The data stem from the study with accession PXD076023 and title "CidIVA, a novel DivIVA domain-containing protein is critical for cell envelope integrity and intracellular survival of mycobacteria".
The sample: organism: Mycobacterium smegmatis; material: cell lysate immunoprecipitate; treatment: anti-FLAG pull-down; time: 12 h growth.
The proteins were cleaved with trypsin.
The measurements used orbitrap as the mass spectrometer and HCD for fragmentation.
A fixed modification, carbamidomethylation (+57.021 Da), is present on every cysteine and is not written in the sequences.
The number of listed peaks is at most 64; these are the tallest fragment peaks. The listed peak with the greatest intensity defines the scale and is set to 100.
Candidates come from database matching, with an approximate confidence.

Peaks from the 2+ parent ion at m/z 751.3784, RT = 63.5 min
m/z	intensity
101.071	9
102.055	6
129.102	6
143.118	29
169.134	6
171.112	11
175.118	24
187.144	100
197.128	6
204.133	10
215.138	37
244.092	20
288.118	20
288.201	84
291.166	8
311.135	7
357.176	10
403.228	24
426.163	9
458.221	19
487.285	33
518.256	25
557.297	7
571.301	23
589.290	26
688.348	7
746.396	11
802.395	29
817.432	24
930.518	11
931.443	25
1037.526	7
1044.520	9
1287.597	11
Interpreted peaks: 175.118: y1 | 288.201: y2 | 403.228: y3 | 518.256: y4 | 589.290: y5 | 688.348: y6 | 802.395: y7 | 931.443: y8 | 1044.520: y9 | 1287.597: y11 | 215.138: b2 | 458.221: b4 | 571.301: b5 | 197.128: b2-H2O | 187.144: a2 | 143.118: int(VA-CO) | 171.112: int(VA) | 244.092: int(EN) | 357.176: int(LEN) | 102.055: E immonium
Top candidate: TLENLENVAN(deam)DIR, 99%
Modifications: deamidation on N10
Elemental formula: C62H104N18O25
Calculated mass: 1500.7420 Da
Precursor mass error: +0.2 ppm
Intensity explained: 76%
Cleavages seen: 10 of 12
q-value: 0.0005
Order not fixed by the main ion series: T1-L2, E3-N4